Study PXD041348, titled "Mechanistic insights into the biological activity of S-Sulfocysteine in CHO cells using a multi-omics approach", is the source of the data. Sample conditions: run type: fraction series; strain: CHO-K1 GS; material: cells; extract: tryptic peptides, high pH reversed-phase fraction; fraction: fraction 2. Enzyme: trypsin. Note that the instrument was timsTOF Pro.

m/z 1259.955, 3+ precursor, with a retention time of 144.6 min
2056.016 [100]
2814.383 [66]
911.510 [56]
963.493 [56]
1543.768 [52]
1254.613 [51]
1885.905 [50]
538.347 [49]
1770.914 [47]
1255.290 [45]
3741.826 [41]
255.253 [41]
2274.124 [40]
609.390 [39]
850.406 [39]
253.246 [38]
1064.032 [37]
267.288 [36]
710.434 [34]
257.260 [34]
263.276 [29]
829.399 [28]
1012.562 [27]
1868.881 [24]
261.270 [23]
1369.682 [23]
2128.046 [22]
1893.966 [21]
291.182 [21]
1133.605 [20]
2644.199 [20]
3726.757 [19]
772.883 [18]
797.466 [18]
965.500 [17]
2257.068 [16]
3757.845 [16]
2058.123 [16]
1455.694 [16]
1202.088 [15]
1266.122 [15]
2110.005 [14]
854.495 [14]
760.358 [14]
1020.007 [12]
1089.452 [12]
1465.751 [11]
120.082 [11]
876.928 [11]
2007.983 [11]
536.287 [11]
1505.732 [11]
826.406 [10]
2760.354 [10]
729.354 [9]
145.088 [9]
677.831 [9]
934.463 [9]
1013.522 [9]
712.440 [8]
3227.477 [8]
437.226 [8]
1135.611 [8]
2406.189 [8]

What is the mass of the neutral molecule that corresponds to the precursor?
The expression (m/z − 1.00728) × 3 evaluates to 3776.843 Da.

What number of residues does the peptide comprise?
Its length is 34 residues.

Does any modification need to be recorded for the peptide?
Yes (acetylation on the N-terminus and a TMTpro tag on K34).

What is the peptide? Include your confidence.
[+42.0106]-SHVAVENALGLDQQFAGLDLNSSDNQTGGSTASK[+304.2071]
Probability: 0.99
Runners-up: none

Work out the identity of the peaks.
538.347 [y2]; 609.390 [y3]; 710.434 [y4]; 797.466 [y5]; 854.495 [y6]; 911.510 [y7]; 1012.562 [y8]; 1369.682 [y11]; 1543.768 [y13]; 829.399 [y14++]; 1770.914 [y15]; 1885.905 [y16]; 2056.016 [y18]; 1064.032 [y19++]; 2274.124 [y20]; 536.287 [b5]; 850.406 [b8]; 963.493 [b9]; 1133.605 [b11]; 826.406 [b15++]; 2007.983 [b19]; 876.928 [y15-H2O++]; 1868.881 [y16-NH3]; 934.463 [y16-H2O++]; 1020.007 [y18-NH3++]; 2110.005 [y19-NH3]; 2257.068 [y20-NH3]; 120.082 [Imm-F]

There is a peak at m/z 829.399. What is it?
The annotation at m/z 829.399 is y14++, which stands for the last 14 residues (NSSDNQTGGSTASK), charge 2+.

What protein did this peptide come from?
RNA helicase (Ddx3x, G3GSH5), residues 2 to 35.

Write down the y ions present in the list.
y2, y3, y4, y5, y6, y7, y8, y11, y13, y14, y15, y16, y18, y19 and y20.

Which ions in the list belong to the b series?
b5, b8, b9, b11, b15 and b19.